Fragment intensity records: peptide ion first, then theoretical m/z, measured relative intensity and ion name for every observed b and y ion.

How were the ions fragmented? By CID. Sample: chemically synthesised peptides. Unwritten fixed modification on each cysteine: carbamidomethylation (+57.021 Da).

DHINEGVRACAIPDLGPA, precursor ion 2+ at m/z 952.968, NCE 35
357.213 3 y_4
366.177 2 b_3
480.220 2 b_4
569.293 56 y_6
570.795 9 y_11²⁺
576.764 1 b_10²⁺
609.263 1 b_5
612.283 4 b_11²⁺
666.284 2 b_6
668.825 7 b_12²⁺
682.377 5 y_7
717.351 2 b_13²⁺
753.414 2 y_8
765.353 7 b_7
774.865 13 b_14²⁺
826.925 3 y_16²⁺
831.407 25 b_15²⁺
859.918 31 b_16²⁺
895.454 17 y_17²⁺
908.444 16 b_17²⁺
913.445 4 y_9
921.454 20 b_8
992.491 3 b_9
1140.583 6 y_11
1152.521 3 b_10
1223.559 6 b_11
1239.651 2 y_12
1296.673 4 y_13
1336.643 100 b_12
1539.758 3 y_15
1548.722 5 b_14
1652.842 2 y_16
1661.806 1 b_15
1718.828 2 b_16

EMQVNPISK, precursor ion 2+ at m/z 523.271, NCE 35
234.145 9 y_2
261.090 3 b_2
389.149 4 b_3
393.229 20 y_7²⁺
444.282 64 y_4
458.750 1 y_8²⁺
488.217 6 b_4
558.325 100 y_5
602.260 3 b_5
657.393 31 y_6
785.452 17 y_7
812.397 2 b_7
899.429 1 b_8

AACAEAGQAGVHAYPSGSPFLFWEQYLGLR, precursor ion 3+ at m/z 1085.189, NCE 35
345.224 4 y_3
458.309 3 y_4
503.192 2 b_5
562.251 1 b_12²⁺
574.229 3 b_6
597.770 3 b_13²⁺
621.372 6 y_5
631.250 2 b_7
679.301 6 b_14²⁺
749.430 6 y_6
759.309 2 b_8
784.917 6 y_12²⁺
830.346 5 b_9
843.370 8 b_18²⁺
856.943 2 y_14²⁺
878.473 13 y_7
948.986 100 y_16²⁺
965.431 3 b_20²⁺
986.436 4 b_11
1021.973 19 b_21²⁺
1030.517 7 y_17²⁺
1064.552 23 y_8
1095.507 2 b_22²⁺
1123.495 1 b_12
1134.565 7 y_19²⁺
1184.100 2 y_20²⁺
1188.547 11 b_23²⁺
1194.532 5 b_13
1211.621 19 y_9
1212.610 31 y_21²⁺
1248.129 12 y_22²⁺
1253.068 6 b_24²⁺
1312.158 1 y_23²⁺
1324.705 6 y_10
1340.669 22 y_24²⁺
1357.595 47 b_14
1376.188 7 y_25²⁺
1398.629 7 b_26²⁺
1440.709 10 y_26²⁺
1455.171 15 b_27²⁺
1471.773 2 y_11
1476.227 3 y_27²⁺
1483.682 3 b_28²⁺
1540.224 8 b_29²⁺
1541.680 13 b_16
1568.826 11 y_12
1598.702 1 b_17
1655.858 1 y_13
1685.734 6 b_18
1896.964 5 y_16

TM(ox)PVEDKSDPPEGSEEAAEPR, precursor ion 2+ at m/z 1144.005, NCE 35
543.289 1 y_5
672.331 1 y_6
689.281 1 b_6
817.376 1 b_7
857.382 2 y_16²⁺
904.408 2 b_8
945.427 7 y_9
1019.435 52 b_9
1074.470 2 y_10
1171.523 3 y_11
1268.575 100 y_12
1342.583 1 b_12
1383.602 3 y_13
1470.634 3 y_14
1598.729 3 y_15

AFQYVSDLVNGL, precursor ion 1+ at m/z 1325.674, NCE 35
510.235 2 b_4
609.303 8 b_5
696.335 3 b_6
717.378 4 y_7
811.362 9 b_7
816.446 3 y_8
924.446 43 b_8
979.509 5 y_9
1023.515 100 b_9
1107.568 3 y_10
1137.557 20 b_10
1194.579 37 b_11
1254.636 1 y_11

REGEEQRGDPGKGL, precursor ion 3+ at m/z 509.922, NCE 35
189.123 3 y_2
317.218 2 y_3
322.174 2 y_7²⁺
443.212 2 b_7²⁺
464.254 9 y_9²⁺
471.293 53 y_5
472.215 17 b_4
529.237 100 b_9²⁺
577.763 1 b_10²⁺
601.258 10 b_5
606.274 31 b_11²⁺
670.321 24 b_12²⁺
698.832 2 b_13²⁺
1057.466 2 b_9

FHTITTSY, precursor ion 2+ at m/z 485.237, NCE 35
182.081 59 y_1
269.113 29 y_2
285.135 3 b_2
300.661 2 b_5²⁺
370.161 12 y_3
386.182 19 b_3
394.701 47 b_7²⁺
411.703 2 y_7²⁺
471.209 20 y_4
499.266 14 b_4
584.293 2 y_5
600.314 16 b_5
685.340 2 y_6
701.362 25 b_6
788.394 100 b_7

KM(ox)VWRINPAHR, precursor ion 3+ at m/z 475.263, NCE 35
175.119 11 y_1
240.638 2 y_4²⁺
276.138 2 b_2
312.178 3 y_2
359.197 3 b_5²⁺
375.206 4 b_3
383.215 3 y_3
432.252 12 y_7²⁺
480.268 6 y_4
521.287 2 b_8²⁺
525.291 11 y_8²⁺
556.805 3 b_9²⁺
561.285 4 b_4
574.825 34 y_9²⁺
594.311 5 y_5
625.335 16 b_10²⁺
648.343 100 y_10²⁺
707.395 2 y_6

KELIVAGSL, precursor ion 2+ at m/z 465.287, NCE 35
132.102 2 y_1
219.134 12 y_2
258.145 8 b_2
276.155 25 y_3
347.193 58 y_4
371.229 12 b_3
399.740 22 b_8²⁺
446.261 70 y_5
484.313 63 b_4
559.345 15 y_6
583.381 100 b_5
654.419 50 b_6
672.429 3 y_7
711.440 17 b_7
798.472 45 b_8